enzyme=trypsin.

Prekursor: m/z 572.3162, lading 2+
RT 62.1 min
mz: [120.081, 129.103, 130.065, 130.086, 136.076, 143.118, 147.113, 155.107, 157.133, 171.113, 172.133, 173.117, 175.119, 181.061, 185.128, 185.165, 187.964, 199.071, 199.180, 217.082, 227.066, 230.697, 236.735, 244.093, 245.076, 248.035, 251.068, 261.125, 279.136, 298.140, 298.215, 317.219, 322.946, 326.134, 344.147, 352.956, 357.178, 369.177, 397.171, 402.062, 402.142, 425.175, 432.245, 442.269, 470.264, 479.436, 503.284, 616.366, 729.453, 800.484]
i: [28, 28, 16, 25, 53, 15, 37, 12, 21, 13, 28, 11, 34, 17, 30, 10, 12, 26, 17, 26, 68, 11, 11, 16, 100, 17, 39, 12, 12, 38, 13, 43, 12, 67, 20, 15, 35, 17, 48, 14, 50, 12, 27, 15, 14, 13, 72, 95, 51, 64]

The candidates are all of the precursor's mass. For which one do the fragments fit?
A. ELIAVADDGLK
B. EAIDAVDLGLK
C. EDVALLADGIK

Candidate C, EDVALLADGIK. Counting the matched b and y ions gives 3 for A, 2 for B and 9 for C.

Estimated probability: 99%
Matched peaks:
b2 245.08
y6 616.37
y5 503.28
b2-H2O 227.07
b3-H2O 326.13
y8 800.48
y7 729.45
b4-H2O 397.17
y3 317.22
y1 147.11
internal LADG 357.18
internal AL 185.13
y1-H2O 129.10
y4 432.25
a2 217.08
y1-NH3 130.09
internal AL-CO 157.13
b3 344.15
internal ADG 244.09
internal VA-CO 143.12
internal VA 171.11
internal ALL 298.22